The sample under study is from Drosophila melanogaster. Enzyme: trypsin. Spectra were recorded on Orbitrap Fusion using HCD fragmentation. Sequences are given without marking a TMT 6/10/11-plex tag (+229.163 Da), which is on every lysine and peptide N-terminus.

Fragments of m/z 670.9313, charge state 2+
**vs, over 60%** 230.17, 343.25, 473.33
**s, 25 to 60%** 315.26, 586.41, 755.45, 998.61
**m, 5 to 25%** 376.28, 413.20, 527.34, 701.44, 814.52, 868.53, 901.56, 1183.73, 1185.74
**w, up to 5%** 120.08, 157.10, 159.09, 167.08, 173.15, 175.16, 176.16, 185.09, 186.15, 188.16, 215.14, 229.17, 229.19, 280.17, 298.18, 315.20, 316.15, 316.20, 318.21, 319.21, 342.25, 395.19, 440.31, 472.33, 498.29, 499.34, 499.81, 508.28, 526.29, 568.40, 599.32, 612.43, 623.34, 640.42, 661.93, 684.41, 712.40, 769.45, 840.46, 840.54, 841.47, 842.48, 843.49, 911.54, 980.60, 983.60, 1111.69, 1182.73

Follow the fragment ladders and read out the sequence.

Neutral mass 1339.848 Da (precursor m/z 670.9313, 2+).

From a start of water plus a proton (19.018), the y ions read from the C-terminal end:
y1 376.28: +357.26 = K(+229.16)
y2 473.33: +97.05 = P
y3 586.41: +113.08 = L/I
y4 701.44: +115.03 = D
y5 814.52: +113.08 = L/I
y6 901.56: +87.04 = S
y7 998.61: +97.05 = P
MH+ minus the last y ion: 342.25 = L/I with the terminal +229.16

Start at 1.007 (a proton) and follow the b series from the N-terminus:
b1 343.25: +342.24 = L/I with the terminal +229.16
b2 440.31: +97.06 = P
b3 527.34: +87.03 = S
b4 640.42: +113.08 = L/I
b5 755.45: +115.03 = D
b6 868.53: +113.08 = L/I
What remains between the final b ion and the whole peptide (MH+, less water)? 454.31 = a gap that fits K(+229.16) + P (order open)

The peptide comes out as LPSLDLPK, calculated mass 1339.848 Da. The masses do not tell L from I, so that choice is not read from the ladders.

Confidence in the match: firm
Fragment matches:
int(PS-28)	157.10
int(PS-18)	167.08
int(PS)	185.09
whole tag	230.17
int(PSL-18)	280.17
int(PSL)	298.18
a1	315.26
int(SLD)	316.15
b1	343.25
y1	376.28
int(PSLD)	413.20
b2	440.31
y2	473.33
a3	499.34
y7^2	499.81
int(PSLDL)	526.29
b3	527.34
y3-18	568.40
y3	586.41
a4	612.43
int(PSLDLP)	623.34
b4	640.42
prec-18^2	661.93
y4-17	684.41
y4	701.44
b5	755.45
y5	814.52
a6	840.54
b6	868.53
y6	901.56
y7-18	980.60
y7	998.61